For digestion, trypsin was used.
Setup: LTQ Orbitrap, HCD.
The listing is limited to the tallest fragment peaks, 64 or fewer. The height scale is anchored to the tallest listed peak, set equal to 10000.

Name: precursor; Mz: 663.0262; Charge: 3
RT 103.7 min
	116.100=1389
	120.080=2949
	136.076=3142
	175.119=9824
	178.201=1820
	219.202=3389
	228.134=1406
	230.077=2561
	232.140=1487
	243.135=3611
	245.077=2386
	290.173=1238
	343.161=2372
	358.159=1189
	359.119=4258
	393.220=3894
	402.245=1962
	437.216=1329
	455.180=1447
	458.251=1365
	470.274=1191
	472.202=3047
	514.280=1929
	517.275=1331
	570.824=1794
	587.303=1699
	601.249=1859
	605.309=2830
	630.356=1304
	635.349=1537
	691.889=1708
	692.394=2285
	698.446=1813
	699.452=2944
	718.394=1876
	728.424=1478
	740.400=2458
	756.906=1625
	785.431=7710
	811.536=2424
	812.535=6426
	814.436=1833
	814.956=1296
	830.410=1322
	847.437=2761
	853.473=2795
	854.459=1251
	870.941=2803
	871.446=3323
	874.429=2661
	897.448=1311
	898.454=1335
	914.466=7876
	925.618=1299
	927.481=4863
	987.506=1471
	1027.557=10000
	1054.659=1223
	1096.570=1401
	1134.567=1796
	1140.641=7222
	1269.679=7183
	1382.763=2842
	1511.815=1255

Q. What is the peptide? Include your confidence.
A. [+32.0564]-TLNDELEIIEGMK[+32.0564]FDR [very likely]

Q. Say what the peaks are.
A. {"1027.557": "y8", "175.119": "y1", "914.466": "y7", "785.431": "y6", "1140.641": "y9", "1269.679": "y10", "927.481": "y15++", "359.119": "internal-NDE", "393.220": "y6++", "243.135": "internal-EL", "219.202": "a2", "871.446": "y14++ iso1", "472.202": "internal-LNDE", "120.080": "imm. F", "1382.763": "y11", "605.309": "b5", "870.941": "y14++", "847.437": "b7", "230.077": "internal-ND", "245.077": "internal-DE", "343.161": "internal-LND", "692.394": "y11++ iso1", "514.280": "y8++", "718.394": "b6", "570.824": "y9++", "691.889": "y11++", "587.303": "b5-H2O", "635.349": "y10++", "228.134": "internal-LN", "458.251": "b4-H2O", "898.454": "y7-NH3 iso1", "437.216": "y3", "830.410": "b7-NH3", "897.448": "y7-NH3", "1511.815": "y12", "358.159": "internal-DEL"}